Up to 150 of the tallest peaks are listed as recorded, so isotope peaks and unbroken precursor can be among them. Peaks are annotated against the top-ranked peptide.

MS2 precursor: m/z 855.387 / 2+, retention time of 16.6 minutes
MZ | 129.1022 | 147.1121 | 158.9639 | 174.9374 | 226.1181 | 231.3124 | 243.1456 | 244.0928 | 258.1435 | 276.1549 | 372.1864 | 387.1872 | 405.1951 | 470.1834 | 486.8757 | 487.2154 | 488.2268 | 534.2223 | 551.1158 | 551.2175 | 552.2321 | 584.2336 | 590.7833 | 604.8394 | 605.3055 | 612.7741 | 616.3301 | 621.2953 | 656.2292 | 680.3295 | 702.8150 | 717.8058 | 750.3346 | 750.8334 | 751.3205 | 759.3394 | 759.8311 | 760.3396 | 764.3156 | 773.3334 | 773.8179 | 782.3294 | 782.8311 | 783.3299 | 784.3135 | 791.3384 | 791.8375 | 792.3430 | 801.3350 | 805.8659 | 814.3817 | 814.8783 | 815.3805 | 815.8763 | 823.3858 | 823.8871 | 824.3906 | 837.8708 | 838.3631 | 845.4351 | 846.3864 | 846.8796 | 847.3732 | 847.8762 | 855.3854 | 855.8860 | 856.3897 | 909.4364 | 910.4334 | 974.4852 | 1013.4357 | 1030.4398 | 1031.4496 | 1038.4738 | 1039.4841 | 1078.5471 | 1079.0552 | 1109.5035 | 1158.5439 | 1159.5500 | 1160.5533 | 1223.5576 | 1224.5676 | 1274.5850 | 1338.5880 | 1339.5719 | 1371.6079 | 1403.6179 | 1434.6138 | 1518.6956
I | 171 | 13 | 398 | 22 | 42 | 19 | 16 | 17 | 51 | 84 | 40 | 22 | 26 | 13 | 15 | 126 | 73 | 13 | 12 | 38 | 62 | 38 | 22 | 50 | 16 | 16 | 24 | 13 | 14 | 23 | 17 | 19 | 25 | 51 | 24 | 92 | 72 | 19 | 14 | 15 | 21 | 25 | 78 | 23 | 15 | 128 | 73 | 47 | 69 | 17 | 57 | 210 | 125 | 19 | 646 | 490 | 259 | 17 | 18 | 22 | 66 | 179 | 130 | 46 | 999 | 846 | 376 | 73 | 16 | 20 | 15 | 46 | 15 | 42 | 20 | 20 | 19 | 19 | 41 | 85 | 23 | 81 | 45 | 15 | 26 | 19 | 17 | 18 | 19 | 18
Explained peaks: 147.1121 -> y1 | 276.1549 -> y2 | 405.1951 -> y3 | 552.2321 -> y4 | 680.3295 -> y5 | 909.4364 -> y7 | 1038.4738 -> y8 | 1109.5035 -> y9 | 1223.5576 -> y10 | 1338.5880 -> y11 | 791.3384 -> y13++ | 243.1456 -> b2 | 372.1864 -> b3 | 487.2154 -> b4 | 801.3350 -> b7 | 1030.4398 -> b9 | 1158.5439 -> b10 | 1434.6138 -> b12 | 717.8058 -> b12++ | 782.3294 -> b13++ | 129.1022 -> y1-H2O | 258.1435 -> y2-H2O | 387.1872 -> y3-H2O | 534.2223 -> y4-H2O | 616.3301 -> y5-CH4SO | 845.4351 -> y7-CH4SO | 1159.5500 -> y10-CH4SO | 1274.5850 -> y11-CH4SO | 1403.6179 -> y12-CH4SO | 759.3394 -> y13-CH4SO++ | 782.8311 -> y13-NH3++ | 226.1181 -> b2-NH3 | 470.1834 -> b4-NH3 | 584.2336 -> b5-NH3 | 784.3135 -> b7-NH3 | 773.3334 -> b13-H2O++ | 773.8179 -> b13-NH3++ | 823.3858 -> precursor-CH4SO++ | 846.3864 -> precursor-H2O++ | 846.8796 -> precursor-NH3++ | 855.3854 -> precursor++ | 783.3299 -> y13-NH3++ 13C | 791.8375 -> y13++ 13C | 792.3430 -> y13++ 13C2 | 823.8871 -> precursor-CH4SO++ 13C | 824.3906 -> precursor-CH4SO++ 13C2 | 855.8860 -> precursor++ 13C | 856.3897 -> precursor++ 13C2 | 910.4334 -> y7 13C | 1031.4496 -> b9 13C | 1039.4841 -> y8 13C | 1160.5533 -> y10-CH4SO 13C | 1224.5676 -> y10 13C
Ranked matches:
- KNEDNAETQKM[Oxidation]EEK | firm
PTMs: oxidation on M11
Chemical formula: C67H112N20O30S
Bonds covered: 12 of 13
Measured neutral mass: 1708.759 Da

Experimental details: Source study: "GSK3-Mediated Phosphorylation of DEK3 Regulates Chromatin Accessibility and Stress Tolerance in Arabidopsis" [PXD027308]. Biological source: Arabidopsis thaliana. Recorded for this sample: material: seedling nuclei; time: 10 days old; genotype: DEK3-GFP wild type; treatment: GFP immunoprecipitation; extract: anti-GFP pull-down of cross-linked nuclear extract. The sample was digested using trypsin. Acquisition: HCD on Q Exactive.